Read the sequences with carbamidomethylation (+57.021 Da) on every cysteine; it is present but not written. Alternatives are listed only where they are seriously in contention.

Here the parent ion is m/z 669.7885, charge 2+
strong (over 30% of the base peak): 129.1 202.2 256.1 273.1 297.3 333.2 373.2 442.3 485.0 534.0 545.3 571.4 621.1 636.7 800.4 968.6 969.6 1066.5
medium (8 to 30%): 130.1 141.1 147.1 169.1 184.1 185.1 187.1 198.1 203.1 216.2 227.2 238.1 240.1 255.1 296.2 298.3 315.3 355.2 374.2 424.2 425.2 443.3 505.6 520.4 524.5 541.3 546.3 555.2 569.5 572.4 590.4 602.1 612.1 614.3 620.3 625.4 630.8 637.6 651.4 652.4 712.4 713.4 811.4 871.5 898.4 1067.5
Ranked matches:
* NSAPASVS[Phospho]PDGTR, probability 99%
Modifications: phosphorylation on S8; Chemical formula: C50H84N17O24P; Calculated monoisotopic mass: 1337.5613 Da; Protein: Dedicator of cytokinesis protein 4 (DOCK4, Q8N1I0); Position in protein: 1613-1625
Explained peaks: b2-H2O (184.1); b2 (202.2); b3-H2O (255.1); b3-NH3 (256.1); b3 (273.1); y3 (333.2); b5-NH3 (424.2); y11-H3PO4^2 (520.4); y10^2 (534.0); y5 (545.3); y5 iso1 (546.3); y11^2 (569.5); y6-H3PO4 (614.3); prec-H3PO4^2 (621.1); y6 (712.4); y7-H3PO4 (713.4); y8-H3PO4 (800.4); y7 (811.4); y9-H3PO4 (871.5); y8 (898.4); y10-H3PO4 (968.6); y10 (1066.5); y10 iso1 (1067.5)

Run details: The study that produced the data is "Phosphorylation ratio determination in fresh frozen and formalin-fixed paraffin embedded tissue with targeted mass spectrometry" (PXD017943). The biological material was derived from Homo sapiens. Experimental condition: material: fresh frozen brain tissue; clinical group: normal brain. Spectra from Orbitrap Fusion Lumos. Fragment m/z values are accurate only to about 0.5.